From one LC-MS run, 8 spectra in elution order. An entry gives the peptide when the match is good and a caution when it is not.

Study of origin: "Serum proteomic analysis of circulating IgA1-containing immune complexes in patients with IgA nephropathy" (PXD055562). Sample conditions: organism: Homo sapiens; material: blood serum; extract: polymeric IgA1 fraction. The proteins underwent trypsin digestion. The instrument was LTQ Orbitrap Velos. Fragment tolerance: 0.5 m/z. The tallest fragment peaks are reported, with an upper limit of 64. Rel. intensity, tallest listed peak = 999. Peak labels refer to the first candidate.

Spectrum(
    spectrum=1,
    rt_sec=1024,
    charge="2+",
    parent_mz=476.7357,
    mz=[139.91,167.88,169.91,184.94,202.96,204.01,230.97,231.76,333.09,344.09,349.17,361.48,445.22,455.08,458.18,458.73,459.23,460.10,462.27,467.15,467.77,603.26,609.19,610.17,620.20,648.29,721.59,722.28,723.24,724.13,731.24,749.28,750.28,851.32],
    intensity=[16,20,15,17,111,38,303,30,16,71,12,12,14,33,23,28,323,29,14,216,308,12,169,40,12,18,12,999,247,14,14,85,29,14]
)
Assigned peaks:
722.28 → y6
467.77 → p-H2O++
230.97 → b2
723.24 → y6 isotope
609.19 → y5
202.96 → a2
749.28 → b6
344.09 → b3
610.17 → y5 isotope
204.01 → y2
455.08 → b4-H2O
750.28 → b6 isotope
333.09 → y3
731.24 → b6-H2O
620.20 → b5
Proposed sequence: TELEFEGK - 99%

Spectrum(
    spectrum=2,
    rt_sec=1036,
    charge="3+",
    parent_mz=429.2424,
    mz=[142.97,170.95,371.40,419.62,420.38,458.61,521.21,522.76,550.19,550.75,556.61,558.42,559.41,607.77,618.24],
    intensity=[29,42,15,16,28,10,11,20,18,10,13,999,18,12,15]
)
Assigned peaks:
558.42 → y11++
170.95 → b2
142.97 → a2
Proposed sequence: VADIVVAAVGESR - 60%

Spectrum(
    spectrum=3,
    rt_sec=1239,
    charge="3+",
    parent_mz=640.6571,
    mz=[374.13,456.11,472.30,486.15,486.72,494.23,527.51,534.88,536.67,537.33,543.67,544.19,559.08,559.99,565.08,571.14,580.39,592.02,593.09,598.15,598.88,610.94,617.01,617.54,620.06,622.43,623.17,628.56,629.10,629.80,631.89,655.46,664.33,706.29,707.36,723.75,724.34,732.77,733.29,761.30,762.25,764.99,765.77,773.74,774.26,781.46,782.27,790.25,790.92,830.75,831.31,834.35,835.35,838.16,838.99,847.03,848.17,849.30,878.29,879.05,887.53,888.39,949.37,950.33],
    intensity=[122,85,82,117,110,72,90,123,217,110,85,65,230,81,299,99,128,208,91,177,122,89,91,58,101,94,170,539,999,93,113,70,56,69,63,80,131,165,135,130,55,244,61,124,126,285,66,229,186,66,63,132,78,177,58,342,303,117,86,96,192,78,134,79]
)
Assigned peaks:
628.56 → b12-H2O++
847.03 → y15++
790.25 → y14++
536.67 → b10++
887.53 → b17++ or y16-H2O++
732.77 → y13++
949.37 → y9
834.35 → b8
761.30 → y7
580.39 → b11++
773.74 → b15++
374.13 → y3
486.15 → b9++
543.67 → y10++
456.11 → b5
950.33 → y9 isotope
835.35 → b8 isotope
706.29 → b7
830.75 → b16++
664.33 → y12++
762.25 → y7 isotope
Proposed sequence: AGVLDHLQHTSNSADNLK - 99%

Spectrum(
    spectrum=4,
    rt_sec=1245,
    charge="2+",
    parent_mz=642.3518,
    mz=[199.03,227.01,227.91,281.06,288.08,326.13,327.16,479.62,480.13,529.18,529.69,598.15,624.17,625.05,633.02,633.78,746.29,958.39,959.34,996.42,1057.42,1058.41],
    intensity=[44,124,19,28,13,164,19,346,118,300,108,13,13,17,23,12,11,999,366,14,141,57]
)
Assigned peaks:
958.39 → y8
959.34 → y8 isotope
479.62 → y8++
529.18 → y9++
326.13 → b3
1057.42 → y9
227.01 → b2
1058.41 → y9 isotope
199.03 → a2
633.02 → p-H2O++
996.42 → b9
288.08 → y2
746.29 → y6
Proposed sequence: IIVPDNNTELR - 90%

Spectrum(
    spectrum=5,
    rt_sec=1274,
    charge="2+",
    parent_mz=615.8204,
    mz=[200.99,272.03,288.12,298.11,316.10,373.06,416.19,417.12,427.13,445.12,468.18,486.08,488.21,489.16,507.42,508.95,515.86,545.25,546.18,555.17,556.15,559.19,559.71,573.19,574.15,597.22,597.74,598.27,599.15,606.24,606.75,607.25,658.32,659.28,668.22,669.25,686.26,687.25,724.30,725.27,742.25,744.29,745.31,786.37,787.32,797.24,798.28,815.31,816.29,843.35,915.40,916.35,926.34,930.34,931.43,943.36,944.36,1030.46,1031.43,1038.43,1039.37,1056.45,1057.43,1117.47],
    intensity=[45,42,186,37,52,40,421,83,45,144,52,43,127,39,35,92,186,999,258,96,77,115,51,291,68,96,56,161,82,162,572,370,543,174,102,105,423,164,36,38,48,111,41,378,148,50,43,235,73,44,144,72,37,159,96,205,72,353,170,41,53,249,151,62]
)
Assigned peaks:
545.25 → y4
606.75 → p-H2O++
658.32 → y5
686.26 → b7
416.19 → y3
573.19 → b6
546.18 → y4 isotope
1056.45 → b10
815.31 → b8
943.36 → b9
288.12 → y2
659.28 → y5 isotope
687.25 → b7 isotope
1057.43 → b10 isotope
787.32 → y6
915.40 → a9
668.22 → b7-H2O
555.17 → b6-H2O
417.12 → y3 isotope
816.29 → b8 isotope
944.36 → b9 isotope
574.15 → b6 isotope
1039.37 → b10-NH3
797.24 → b8-H2O
427.13 → b5-NH3
1038.43 → b10-H2O
373.06 → b4
926.34 → b9-NH3
Proposed sequence: GLSDAELEQIR - 85%

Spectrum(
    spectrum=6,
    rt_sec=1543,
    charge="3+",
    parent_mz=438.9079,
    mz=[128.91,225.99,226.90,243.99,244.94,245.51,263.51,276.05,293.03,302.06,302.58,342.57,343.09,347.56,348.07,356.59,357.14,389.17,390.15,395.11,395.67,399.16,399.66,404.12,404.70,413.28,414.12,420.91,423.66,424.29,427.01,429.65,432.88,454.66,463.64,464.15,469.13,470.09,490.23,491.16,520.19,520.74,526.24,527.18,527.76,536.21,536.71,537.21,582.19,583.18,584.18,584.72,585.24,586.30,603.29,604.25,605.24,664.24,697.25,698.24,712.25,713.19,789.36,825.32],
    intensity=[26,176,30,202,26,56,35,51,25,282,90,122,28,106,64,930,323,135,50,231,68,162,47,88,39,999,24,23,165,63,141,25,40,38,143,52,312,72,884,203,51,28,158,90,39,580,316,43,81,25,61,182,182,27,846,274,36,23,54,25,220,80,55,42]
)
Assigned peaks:
413.28 → b7++
356.59 → b6++
490.23 → y4
603.29 → y5
302.06 → y5++
604.25 → y5 isotope
395.11 → y7++
712.25 → b6
491.16 → y4 isotope
399.16 → b3
463.64 → b8++
389.17 → y3
347.56 → b6-H2O++
404.12 → b7-H2O++
713.19 → b6 isotope
390.15 → y3 isotope
825.32 → b7
Proposed sequence: ERLQNALTDVR - 90%

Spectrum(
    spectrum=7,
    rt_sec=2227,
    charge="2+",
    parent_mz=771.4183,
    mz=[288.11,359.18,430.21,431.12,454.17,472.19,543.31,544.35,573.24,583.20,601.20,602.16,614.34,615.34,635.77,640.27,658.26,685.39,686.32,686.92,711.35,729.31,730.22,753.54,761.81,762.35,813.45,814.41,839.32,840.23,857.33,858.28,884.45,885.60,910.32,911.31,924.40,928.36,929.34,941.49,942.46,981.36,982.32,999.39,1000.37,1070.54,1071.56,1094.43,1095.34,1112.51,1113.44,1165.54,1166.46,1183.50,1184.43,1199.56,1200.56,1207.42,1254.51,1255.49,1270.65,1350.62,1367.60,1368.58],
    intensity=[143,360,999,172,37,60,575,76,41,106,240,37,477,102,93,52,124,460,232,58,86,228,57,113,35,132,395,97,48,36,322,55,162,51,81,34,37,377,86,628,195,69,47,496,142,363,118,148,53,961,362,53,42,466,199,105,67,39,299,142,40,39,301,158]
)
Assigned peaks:
430.21 → y4
1112.51 → b12
941.49 → y10
543.31 → y5
999.39 → b11
614.34 → y6
1183.50 → b13
685.39 → y7
813.45 → y8
928.36 → b10
1070.54 → y11
1113.44 → b12 isotope
359.18 → y3
857.33 → b9
1367.60 → b15
1254.51 → b14
601.20 → b6
729.31 → b8
1184.43 → b13 isotope
942.46 → y10 isotope
431.12 → y4 isotope
884.45 → y9
1368.58 → b15 isotope
1094.43 → b12-H2O
288.11 → y2
1000.37 → b11 isotope
1255.49 → b14 isotope
762.35 → p-H2O++
658.26 → b7
1071.56 → y11 isotope
583.20 → b6-H2O
1199.56 → y12
615.34 → y6 isotope
814.41 → y8 isotope
635.77 → y13++
711.35 → b8-H2O
929.34 → b10 isotope
910.32 → b10-H2O
544.35 → y5 isotope
981.36 → b11-H2O
1200.56 → y12 isotope
472.19 → b5
730.22 → b8 isotope
858.28 → b9 isotope
1095.34 → b12-H2O isotope
1165.54 → b13-H2O
640.27 → b7-H2O
885.60 → y9 isotope
839.32 → b9-H2O
573.24 → a6
1270.65 → y13
1350.62 → b15-NH3
454.17 → b5-H2O
924.40 → y10-NH3
602.16 → b6 isotope
Proposed sequence: GITAEEGAQAAIAAIR - 99%

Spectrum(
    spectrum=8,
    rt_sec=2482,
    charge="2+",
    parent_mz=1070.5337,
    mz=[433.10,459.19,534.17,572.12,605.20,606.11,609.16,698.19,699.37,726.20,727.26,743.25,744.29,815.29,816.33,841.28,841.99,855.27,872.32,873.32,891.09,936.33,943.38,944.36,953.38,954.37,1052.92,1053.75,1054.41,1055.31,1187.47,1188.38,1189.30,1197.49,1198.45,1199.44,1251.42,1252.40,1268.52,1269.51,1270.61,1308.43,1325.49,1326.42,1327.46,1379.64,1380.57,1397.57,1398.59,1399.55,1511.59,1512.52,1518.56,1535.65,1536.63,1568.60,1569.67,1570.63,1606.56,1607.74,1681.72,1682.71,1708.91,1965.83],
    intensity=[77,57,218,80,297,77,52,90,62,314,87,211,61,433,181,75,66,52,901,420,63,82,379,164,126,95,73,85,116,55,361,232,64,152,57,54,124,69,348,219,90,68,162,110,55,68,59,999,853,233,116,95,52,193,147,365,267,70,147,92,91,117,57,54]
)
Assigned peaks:
1397.57 → y13
872.32 → y8
1398.59 → y13 isotope
815.29 → y7
873.32 → y8 isotope
943.38 → y9
1568.60 → y15
1187.47 → y11
1268.52 → b12
726.20 → b7-NH3
605.20 → y5
1569.67 → y15 isotope
1188.38 → y11 isotope
1269.51 → b12 isotope
534.17 → y4
743.25 → b7
1535.65 → b15
816.33 → y7 isotope
944.36 → y9 isotope
1325.49 → b13
1197.49 → b11
1536.63 → b15 isotope
1606.56 → b16
953.38 → b9
1251.42 → b12-NH3
1682.71 → y16 isotope
1054.41 → y10-H2O
1511.59 → y14
1326.42 → b13 isotope
954.37 → b9 isotope
1512.52 → y14 isotope
1607.74 → b16 isotope
1681.72 → y16
727.26 → b7-NH3 isotope
936.33 → b9-NH3
572.12 → b5
606.11 → y5 isotope
433.10 → y3
841.28 → y16++
1252.40 → b12-NH3 isotope
1308.43 → b13-NH3
1379.64 → y13-H2O
891.09 → y17++
744.29 → b7 isotope
1198.45 → b11 isotope
459.19 → b4
1965.83 → b19
855.27 → y8-NH3
1518.56 → b15-NH3
Proposed sequence: IMDVLGNPIDEAGPIATEER - 99%